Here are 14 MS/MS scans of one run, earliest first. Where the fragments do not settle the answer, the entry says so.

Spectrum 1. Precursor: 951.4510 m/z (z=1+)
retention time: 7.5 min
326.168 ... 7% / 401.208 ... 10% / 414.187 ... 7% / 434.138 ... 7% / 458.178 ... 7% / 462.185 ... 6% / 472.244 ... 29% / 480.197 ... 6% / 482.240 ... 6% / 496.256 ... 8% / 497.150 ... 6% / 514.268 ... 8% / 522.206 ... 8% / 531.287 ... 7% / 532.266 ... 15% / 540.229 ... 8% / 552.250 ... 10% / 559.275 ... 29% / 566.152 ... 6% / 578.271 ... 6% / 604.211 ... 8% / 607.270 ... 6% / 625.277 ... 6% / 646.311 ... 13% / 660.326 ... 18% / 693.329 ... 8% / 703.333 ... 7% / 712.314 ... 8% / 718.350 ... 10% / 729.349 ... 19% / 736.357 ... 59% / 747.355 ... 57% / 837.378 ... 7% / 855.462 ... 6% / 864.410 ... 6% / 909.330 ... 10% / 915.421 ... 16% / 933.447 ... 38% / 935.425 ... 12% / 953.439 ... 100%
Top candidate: SQKGASSTW (prob. 98%)
Modifications: none; Explained intensity: 41%
Peak assignments:
401.208  b4
462.185  y4-H2O
472.244  b5
480.197  y4
531.287  a6
559.275  b6
646.311  b7
718.350  y7-H2O
729.349  b8-H2O
736.357  y7
747.355  b8
864.410  y8

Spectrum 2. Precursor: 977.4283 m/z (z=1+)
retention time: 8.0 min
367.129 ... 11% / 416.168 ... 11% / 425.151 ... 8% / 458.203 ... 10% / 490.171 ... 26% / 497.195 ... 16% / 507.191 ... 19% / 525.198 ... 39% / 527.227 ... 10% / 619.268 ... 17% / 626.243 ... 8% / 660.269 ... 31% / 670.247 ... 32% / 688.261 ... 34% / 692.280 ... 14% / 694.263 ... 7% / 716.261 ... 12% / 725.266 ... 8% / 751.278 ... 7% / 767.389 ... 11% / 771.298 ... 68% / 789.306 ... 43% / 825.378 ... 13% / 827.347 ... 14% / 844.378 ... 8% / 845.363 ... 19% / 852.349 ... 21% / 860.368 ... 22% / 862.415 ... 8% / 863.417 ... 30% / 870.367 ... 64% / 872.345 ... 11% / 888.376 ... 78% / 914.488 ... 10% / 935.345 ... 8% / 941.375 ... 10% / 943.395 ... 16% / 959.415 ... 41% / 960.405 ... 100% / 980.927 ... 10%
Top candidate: NHDGTYTVA (prob. 99%)
Modifications: none; Explained intensity: 65%
Peak assignments:
367.129  b3
507.191  b5-H2O
525.198  b5
660.269  a6
670.247  b6-H2O
688.261  b6
771.298  b7-H2O
789.306  b7
845.363  y8-H2O
860.368  a8
870.367  b8-H2O
888.376  b8
959.415  p-H2O
960.405  p-NH3

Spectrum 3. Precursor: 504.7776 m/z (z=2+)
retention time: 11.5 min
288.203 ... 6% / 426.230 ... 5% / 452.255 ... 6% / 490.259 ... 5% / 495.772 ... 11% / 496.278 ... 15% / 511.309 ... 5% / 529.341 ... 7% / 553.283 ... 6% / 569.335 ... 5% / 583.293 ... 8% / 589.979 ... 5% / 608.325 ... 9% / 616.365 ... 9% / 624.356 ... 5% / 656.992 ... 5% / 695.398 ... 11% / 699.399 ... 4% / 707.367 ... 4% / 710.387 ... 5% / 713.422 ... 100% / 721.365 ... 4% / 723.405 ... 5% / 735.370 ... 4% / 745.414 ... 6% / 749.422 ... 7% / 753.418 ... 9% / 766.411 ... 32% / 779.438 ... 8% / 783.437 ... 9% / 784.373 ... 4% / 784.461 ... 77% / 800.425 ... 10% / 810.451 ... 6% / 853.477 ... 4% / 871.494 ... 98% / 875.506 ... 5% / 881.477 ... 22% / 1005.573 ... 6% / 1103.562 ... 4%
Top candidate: HSAPLTNIR (prob. 99%)
Modifications: none; Explained intensity: 61%
Peak assignments:
288.203  y2
426.230  int. PLTN
495.772  p-H2O^2
496.278  p-NH3^2
616.365  y5
695.398  y6-H2O
713.422  y6
721.365  b7
784.461  y7
853.477  y8-H2O
871.494  y8

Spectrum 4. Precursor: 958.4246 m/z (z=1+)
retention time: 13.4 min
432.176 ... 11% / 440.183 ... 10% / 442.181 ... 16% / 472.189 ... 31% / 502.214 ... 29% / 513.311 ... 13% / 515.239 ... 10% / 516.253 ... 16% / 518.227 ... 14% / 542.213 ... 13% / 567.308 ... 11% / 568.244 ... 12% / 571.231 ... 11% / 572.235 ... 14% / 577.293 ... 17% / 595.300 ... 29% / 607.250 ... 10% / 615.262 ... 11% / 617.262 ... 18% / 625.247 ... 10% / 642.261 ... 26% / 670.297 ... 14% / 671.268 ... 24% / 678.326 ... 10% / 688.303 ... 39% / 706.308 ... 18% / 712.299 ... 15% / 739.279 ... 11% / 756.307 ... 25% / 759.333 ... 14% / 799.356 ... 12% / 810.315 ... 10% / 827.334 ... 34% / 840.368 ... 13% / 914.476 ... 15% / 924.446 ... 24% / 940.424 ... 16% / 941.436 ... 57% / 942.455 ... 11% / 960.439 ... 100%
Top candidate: GQGTYGAAAY (prob. 60%) or other (prob. 40%)
Peak assignments:
615.262  y6
617.262  b7-H2O
678.326  a8
688.303  b8-H2O
706.308  b8
759.333  b9-H2O
940.424  p-H2O
941.436  p-NH3
942.455  p-NH3 isotope

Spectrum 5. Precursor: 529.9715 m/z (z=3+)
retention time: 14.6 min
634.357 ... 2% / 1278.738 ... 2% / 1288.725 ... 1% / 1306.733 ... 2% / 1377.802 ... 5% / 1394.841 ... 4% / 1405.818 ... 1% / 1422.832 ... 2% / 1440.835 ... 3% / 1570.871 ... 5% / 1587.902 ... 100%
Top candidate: GRVIRGQRKGAGSVF (prob. 60%) or other (prob. 40%)
Peak assignments:
1306.733  b13-NH3
1394.841  a14
1405.818  b14-NH3
1422.832  b14
1587.902  p

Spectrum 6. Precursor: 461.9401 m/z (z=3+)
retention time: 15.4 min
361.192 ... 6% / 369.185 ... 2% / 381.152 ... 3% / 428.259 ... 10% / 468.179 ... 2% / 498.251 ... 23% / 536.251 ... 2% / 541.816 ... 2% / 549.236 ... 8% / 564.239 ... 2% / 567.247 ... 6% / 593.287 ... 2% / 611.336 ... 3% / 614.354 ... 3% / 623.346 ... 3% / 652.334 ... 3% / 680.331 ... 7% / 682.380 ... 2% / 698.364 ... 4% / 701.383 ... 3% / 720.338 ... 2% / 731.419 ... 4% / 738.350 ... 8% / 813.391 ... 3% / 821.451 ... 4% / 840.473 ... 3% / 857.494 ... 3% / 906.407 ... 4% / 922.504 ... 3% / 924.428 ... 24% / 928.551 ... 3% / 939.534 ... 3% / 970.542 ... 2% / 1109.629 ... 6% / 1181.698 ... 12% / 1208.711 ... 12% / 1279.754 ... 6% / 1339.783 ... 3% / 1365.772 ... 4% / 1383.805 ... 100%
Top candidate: SAVRLRSSVPGVR (prob. 90%)
Modifications: none; Explained intensity: 49%
Peak assignments:
428.259  y4
614.354  y6
701.383  y7
840.473  b8-NH3
857.494  b8
939.534  b9-NH3
970.542  y9
1109.629  y10-NH3
1208.711  y11-NH3
1279.754  y12-NH3
1383.805  p

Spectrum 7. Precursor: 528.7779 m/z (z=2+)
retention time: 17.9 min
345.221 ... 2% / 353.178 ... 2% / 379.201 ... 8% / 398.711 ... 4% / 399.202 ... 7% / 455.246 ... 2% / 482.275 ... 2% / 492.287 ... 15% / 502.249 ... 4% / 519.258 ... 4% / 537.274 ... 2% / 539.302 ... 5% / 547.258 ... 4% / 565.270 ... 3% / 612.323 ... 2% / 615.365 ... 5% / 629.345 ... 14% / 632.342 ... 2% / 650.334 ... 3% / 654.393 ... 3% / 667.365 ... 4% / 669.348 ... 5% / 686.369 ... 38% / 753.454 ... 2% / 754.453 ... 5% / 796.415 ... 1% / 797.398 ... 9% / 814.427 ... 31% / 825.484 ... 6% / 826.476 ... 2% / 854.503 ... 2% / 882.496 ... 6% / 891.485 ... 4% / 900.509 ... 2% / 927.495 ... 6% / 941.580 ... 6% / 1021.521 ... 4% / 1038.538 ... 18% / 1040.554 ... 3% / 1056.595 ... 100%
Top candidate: ELQGHIGRF (prob. 99%)
Modifications: none; Explained intensity: 43%
Peak assignments:
353.178  b3-H2O
379.201  y3
399.202  y7-NH3^2
492.287  y4
537.274  a5
547.258  b5-H2O
565.270  b5
612.323  y5-NH3
629.345  y5
669.348  y6-NH3
686.369  y6
797.398  y7-NH3
814.427  y7
891.485  b8
927.495  y8
Probable second peptide in the scan: DVARLVVER (2+), giving b6 654.393, b7 753.454, b8 882.496, y8 941.580

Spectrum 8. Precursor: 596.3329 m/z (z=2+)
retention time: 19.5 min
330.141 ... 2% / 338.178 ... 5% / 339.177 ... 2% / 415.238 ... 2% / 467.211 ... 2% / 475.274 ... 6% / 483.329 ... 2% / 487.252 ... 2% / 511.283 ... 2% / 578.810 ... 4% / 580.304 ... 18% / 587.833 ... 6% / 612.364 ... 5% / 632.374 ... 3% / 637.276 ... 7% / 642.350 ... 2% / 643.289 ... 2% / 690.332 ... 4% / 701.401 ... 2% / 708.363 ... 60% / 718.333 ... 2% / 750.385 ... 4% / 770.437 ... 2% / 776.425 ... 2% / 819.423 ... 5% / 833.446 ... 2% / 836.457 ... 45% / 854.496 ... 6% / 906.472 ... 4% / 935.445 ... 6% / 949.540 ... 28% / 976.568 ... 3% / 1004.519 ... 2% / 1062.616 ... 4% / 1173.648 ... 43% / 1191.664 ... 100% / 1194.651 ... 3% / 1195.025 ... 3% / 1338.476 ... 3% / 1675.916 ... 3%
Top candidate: EILKQIEYR (prob. 99%)
Modifications: none; Explained intensity: 71%
Peak assignments:
338.178  y2
339.177  y2 isotope
475.274  y7^2
483.329  int. ILKQ
580.304  y4
587.833  p-NH3^2
612.364  b5
708.363  y5
819.423  y6-NH3
836.457  y6
854.496  b7
949.540  y7
1062.616  y8
1191.664  p

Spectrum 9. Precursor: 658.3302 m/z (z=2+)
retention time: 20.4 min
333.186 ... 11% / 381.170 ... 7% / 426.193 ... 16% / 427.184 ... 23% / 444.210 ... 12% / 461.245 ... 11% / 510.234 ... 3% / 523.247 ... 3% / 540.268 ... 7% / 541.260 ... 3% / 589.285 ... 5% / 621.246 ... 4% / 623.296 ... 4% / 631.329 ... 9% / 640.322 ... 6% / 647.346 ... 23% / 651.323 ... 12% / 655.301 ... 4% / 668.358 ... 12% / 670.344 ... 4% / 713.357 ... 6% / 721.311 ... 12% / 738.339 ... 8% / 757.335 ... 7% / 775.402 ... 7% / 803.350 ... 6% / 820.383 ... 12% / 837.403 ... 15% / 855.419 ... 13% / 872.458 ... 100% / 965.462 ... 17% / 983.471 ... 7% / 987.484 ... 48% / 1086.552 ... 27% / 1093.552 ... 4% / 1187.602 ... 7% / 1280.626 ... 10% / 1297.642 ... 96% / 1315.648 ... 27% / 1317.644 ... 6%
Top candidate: QTVDPQSVQKW (prob. 99%)
Modifications: none; Explained intensity: 63%
Peak assignments:
333.186  y2
426.193  b4-H2O
427.184  b4-NH3
444.210  b4
461.245  y3
523.247  b5-H2O
540.268  int. PQSVQ
541.260  b5
647.346  y5
738.339  b7-H2O
775.402  y6
837.403  b8-H2O
855.419  b8
872.458  y7
965.462  b9-H2O
983.471  b9
987.484  y8
1086.552  y9
1093.552  b10-H2O
1187.602  y10
1315.648  p

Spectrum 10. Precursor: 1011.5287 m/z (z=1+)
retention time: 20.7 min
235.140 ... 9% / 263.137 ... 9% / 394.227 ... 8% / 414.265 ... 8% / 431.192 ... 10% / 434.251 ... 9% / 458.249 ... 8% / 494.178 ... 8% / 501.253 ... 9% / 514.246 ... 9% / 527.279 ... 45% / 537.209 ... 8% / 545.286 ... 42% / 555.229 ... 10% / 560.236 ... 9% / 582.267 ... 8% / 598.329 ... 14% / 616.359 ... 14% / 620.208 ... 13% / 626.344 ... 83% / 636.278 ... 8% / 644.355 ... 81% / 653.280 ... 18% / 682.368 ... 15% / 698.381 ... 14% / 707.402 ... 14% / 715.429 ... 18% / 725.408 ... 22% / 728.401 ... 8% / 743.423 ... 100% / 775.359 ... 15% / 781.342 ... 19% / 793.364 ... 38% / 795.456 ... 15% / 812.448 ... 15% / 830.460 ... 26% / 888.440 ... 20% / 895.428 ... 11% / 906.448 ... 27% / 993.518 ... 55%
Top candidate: ESIKSVVSY (prob. 99%)
Modifications: none; Explained intensity: 63%
Peak assignments:
414.265  int. KSVV
458.249  b4
527.279  b5-H2O
545.286  b5
616.359  a6
626.344  b6-H2O
644.355  b6
682.368  y6
715.429  a7
725.408  b7-H2O
743.423  b7
795.456  y7
812.448  b8-H2O
830.460  b8
993.518  p-H2O

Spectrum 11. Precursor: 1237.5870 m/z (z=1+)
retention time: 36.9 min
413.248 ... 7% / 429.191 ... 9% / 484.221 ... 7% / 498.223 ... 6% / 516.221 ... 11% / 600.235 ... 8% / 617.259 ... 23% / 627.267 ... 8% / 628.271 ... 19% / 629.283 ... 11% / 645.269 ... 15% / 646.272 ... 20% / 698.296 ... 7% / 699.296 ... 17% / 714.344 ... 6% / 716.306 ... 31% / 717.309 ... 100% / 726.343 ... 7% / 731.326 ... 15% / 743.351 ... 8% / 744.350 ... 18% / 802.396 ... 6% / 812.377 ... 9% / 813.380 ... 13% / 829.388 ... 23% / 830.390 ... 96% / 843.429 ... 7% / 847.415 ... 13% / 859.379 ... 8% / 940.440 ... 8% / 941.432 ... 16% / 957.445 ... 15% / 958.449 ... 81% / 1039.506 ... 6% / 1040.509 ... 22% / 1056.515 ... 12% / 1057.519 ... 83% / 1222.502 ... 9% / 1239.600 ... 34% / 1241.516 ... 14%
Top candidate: DVVDSEALQVY (prob. 99%)
Modifications: none; Explained intensity: 15%
Peak assignments:
429.191  b4
516.221  b5
645.269  b6
698.296  b7-H2O
716.306  b7
829.388  b8
957.445  b9
1056.515  b10

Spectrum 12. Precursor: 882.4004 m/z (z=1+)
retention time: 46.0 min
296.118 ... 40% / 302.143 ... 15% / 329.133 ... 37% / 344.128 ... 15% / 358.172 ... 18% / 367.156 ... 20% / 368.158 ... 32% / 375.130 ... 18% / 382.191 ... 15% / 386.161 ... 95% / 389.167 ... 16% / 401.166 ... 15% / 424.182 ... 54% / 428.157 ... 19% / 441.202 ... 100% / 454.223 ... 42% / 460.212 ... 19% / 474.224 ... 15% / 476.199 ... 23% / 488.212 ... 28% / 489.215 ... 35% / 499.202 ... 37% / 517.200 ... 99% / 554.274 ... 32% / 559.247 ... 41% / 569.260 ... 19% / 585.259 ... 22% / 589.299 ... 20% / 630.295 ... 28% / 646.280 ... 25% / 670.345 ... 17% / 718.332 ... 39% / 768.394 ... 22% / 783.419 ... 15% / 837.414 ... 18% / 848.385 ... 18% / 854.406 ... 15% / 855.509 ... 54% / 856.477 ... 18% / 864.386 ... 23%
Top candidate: DAAAGMLSF (prob. 99%)
Modifications: none; Explained intensity: 33%
Peak assignments:
329.133  b4
358.172  a5
368.158  b5-H2O
386.161  b5
499.202  b6-H2O
517.200  b6
554.274  y5
630.295  b7
864.386  p-H2O

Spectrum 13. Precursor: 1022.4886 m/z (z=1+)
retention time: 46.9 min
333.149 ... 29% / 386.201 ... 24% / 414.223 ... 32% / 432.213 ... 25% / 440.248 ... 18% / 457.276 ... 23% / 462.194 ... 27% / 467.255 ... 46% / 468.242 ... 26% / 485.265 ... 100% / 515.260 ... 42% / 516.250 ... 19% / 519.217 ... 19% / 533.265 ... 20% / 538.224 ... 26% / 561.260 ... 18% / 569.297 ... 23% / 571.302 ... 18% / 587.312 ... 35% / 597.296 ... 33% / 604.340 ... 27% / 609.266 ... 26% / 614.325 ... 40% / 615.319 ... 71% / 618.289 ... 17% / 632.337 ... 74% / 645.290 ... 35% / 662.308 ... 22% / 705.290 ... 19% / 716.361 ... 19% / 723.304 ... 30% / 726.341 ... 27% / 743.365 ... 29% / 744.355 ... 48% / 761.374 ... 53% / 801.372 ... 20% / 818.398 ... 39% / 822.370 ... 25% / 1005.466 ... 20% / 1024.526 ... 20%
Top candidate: TVVNAFEGW (prob. 99%)
Modifications: none; Explained intensity: 59%
Peak assignments:
333.149  int. NAF
432.213  int. VNAF
457.276  a5
462.194  int. NAFE
467.255  b5-H2O
468.242  b5-NH3
485.265  b5
538.224  y4
604.340  a6
609.266  y5
614.325  b6-H2O
632.337  b6
705.290  y6-H2O
723.304  y6
743.365  b7-H2O
744.355  b7-NH3
761.374  b7
801.372  b8-NH3
818.398  b8
822.370  y7
1005.466  p-NH3

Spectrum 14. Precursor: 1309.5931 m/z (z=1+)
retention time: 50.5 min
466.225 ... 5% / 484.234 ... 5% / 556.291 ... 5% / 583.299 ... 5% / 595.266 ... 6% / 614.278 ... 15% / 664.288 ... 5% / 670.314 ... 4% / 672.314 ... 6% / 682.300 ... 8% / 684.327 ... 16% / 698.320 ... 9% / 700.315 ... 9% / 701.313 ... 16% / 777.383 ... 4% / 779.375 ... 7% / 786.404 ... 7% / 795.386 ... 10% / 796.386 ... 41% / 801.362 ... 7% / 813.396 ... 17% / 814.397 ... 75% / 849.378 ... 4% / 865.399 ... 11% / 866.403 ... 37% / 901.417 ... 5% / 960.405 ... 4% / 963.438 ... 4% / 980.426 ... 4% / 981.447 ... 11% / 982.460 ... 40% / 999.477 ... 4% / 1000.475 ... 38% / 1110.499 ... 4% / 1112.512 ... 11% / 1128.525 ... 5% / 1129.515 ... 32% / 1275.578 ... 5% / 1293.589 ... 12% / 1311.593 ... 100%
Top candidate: ETVDPASLWEY (prob. 90%)
Modifications: none; Explained intensity: 16%
Peak assignments:
595.266  b6-H2O
672.314  a7
682.300  b7-H2O
700.315  b7
795.386  b8-H2O
813.396  b8
865.399  y7
980.426  y8
981.447  b9-H2O
999.477  b9
1110.499  b10-H2O
1128.525  b10

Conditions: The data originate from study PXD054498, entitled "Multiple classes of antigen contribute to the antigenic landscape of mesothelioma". Derived from Homo sapiens. The sample: material: pleural effusion cells; clinical group: epithelioid malignant pleural mesothelioma; extract: HLA class I peptides (W6/32 immunoprecipitation). Keep in mind that nobody digested this sample with a protease before measuring it. Source instrument: Bruker Daltonics timsTOF series.